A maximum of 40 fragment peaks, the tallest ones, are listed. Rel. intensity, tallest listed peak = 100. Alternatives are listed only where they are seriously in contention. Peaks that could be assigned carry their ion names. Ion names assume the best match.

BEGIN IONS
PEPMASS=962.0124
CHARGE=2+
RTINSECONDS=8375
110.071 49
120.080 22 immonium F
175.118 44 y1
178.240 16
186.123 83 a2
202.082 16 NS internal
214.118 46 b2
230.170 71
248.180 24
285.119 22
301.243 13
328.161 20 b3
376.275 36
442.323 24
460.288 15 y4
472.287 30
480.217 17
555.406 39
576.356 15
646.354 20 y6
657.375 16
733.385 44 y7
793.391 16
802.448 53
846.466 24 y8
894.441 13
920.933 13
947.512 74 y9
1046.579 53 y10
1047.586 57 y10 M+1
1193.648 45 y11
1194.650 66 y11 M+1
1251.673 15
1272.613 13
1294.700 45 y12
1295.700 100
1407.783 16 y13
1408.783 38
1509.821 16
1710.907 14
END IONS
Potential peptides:
- NVNSTLTFVTLSGELTAR - 0.99
PTMs: none
Formula: C83H139N23O29
Monoisotopic mass: 1922.0109 Da
Explained intensity: 51%
Organism: Felis catus
Neutral mass: 1922.010 Da
Order not shown by the fragments: N1-V2, S4-T5, G13-E14, L15-A17

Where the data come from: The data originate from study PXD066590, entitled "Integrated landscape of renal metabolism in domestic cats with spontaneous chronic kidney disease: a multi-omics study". The biological source of the sample is Felis catus. Proteins were cut into peptides with trypsin. MS/MS acquired on Orbitrap Fusion Lumos.